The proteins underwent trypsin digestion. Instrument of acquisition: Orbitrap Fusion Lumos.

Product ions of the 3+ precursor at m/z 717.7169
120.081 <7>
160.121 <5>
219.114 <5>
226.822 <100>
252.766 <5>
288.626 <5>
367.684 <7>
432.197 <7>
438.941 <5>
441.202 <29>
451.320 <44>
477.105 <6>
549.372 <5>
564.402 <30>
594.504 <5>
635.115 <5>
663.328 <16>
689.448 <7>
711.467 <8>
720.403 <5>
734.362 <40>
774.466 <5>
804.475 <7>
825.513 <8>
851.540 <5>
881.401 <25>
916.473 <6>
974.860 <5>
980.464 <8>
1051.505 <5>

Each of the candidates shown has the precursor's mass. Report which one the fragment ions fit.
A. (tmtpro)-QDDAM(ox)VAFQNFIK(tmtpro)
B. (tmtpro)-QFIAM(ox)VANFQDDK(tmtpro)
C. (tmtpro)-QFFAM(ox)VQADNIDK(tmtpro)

Answer: A ((tmtpro)-QDDAM(ox)VAFQNFIK(tmtpro)). Matches among the b and y ions: 9 for A, 1 for B and 1 for C.

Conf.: confident, 99%
Matched peaks: y1 (451.320) | y2 (564.402) | y3 (711.467) | y4 (825.513) | b3 (663.328) | b4 (734.362) | b5 (881.401) | b6 (980.464) | b7 (1051.505) | b6-CH4SO (916.473) | int. AF (219.114) | immonium F (120.081)